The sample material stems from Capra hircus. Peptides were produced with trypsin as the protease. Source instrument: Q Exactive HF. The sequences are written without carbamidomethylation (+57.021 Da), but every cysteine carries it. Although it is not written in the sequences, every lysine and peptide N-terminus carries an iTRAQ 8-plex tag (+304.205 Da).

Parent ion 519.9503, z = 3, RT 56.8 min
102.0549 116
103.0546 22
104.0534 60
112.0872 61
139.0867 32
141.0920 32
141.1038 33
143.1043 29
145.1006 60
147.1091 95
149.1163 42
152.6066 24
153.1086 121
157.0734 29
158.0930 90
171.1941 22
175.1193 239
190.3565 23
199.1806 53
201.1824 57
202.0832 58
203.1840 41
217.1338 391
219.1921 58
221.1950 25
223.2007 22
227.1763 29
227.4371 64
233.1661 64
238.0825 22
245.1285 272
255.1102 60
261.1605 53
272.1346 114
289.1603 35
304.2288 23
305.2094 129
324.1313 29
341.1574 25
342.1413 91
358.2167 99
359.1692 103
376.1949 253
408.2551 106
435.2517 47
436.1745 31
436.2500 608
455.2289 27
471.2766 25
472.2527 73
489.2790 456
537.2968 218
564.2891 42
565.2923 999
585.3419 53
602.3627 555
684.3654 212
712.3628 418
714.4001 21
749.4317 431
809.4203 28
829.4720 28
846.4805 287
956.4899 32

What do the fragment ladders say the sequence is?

Precursor record: m/z 519.9503 | charge 3+ | neutral mass 1556.829 Da.

y series, reading in from the C-terminus, initial value water plus a proton (19.018):
y1 175.1193: +156.1015 = R
y2 289.1603: +114.0410 = N
y3 376.1949: +87.0346 = S
y4 489.2790: +113.0841 = L/I
y5 602.3627: +113.0837 = L/I
y6 749.4317: +147.0690 = F
y7 846.4805: +97.0488 = P
Taking the last y ion from MH+ leaves 711.36 = a stretch of undetermined residues

Take a proton (1.007) as the start and read the b series from the N-terminus:
b1 436.2500: +435.2427 = M with the terminal +304.21
b2 565.2923: +129.0423 = E
b3 712.3628: +147.0705 = F
b4 809.4203: +97.0575 = P
b5 956.4899: +147.0696 = F

The peptide MEFPFLLSNR is the match, with a theoretical mass of 1556.833 Da. The steps do not tell L from I, so the letters chosen there are not shown by the ladders.

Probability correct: 0.99
Peak assignments:
- Imm-E, 102.05
- Imm-M, 104.05
- Imm-R-NH3, 112.09
- y(1)-NH3+, 158.09
- y(1)+, 175.12
- internal LL-CO, 199.18
- internal SN, 202.08
- internal FP-CO, 217.13
- internal LL, 227.18
- internal FL-CO, 233.17
- internal FP, 245.13
- internal FL, 261.16
- y(2)-NH3+, 272.13
- y(2)+, 289.16
- y(3)-NH3+, 359.17
- y(3)+, 376.19
- a(1)+, 408.26
- b(1)+, 436.25
- y(4)-H2O+, 471.28
- y(4)-NH3+, 472.25
- y(4)+, 489.28
- a(2)+, 537.30
- b(2)+, 565.29
- y(5)-NH3+, 585.34
- y(5)+, 602.36
- a(3)+, 684.37
- b(3)+, 712.36
- y(6)+, 749.43
- b(4)+, 809.42
- y(7)-NH3+, 829.47
- y(7)+, 846.48
- b(5)+, 956.49